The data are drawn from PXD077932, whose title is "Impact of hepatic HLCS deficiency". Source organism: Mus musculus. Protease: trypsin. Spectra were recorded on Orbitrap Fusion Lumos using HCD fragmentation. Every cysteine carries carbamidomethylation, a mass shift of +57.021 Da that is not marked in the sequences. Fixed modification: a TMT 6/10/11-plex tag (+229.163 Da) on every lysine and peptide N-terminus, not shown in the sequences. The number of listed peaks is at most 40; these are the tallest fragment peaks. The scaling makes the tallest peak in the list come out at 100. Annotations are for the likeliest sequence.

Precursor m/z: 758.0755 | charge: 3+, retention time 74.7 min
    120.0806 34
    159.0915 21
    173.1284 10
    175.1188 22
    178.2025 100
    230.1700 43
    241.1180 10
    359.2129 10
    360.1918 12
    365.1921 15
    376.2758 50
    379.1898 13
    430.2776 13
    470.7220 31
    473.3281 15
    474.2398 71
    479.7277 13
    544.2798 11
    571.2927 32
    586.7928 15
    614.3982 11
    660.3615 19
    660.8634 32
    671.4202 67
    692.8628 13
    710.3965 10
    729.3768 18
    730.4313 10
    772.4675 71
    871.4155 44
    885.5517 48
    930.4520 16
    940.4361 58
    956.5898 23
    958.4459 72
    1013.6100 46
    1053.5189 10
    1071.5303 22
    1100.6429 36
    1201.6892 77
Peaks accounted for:
175.1188 y1
430.2776 y4
614.3982 y6
671.4202 y7
772.4675 y8
885.5517 y9
956.5898 y10
1013.6100 y11
1100.6429 y12
1201.6892 y13
359.2129 b1
474.2398 b2
571.2927 b3
871.4155 b5
958.4459 b6
1071.5303 b7
940.4361 b6-H2O
1053.5189 b7-H2O
930.4520 a6
159.0915 immonium W
230.1700 cleaved tag
Rank 1: EDPWNSITSGALTGAILAAR
Chance of being right: 0.99
Modifications: only the fixed ones
Calculated mass: 2271.2062 Da
Precursor mass error: -0.7 ppm
Bond coverage: 15 of 19
Protein match: Mitochondrial import inner membrane translocase subunit Tim17-A (Timm17a, Q9Z0V8)
Location: 87-106
Protein's organism: Mus musculus
Order not shown by the fragments: W4-N5, A15-I16, L17-A19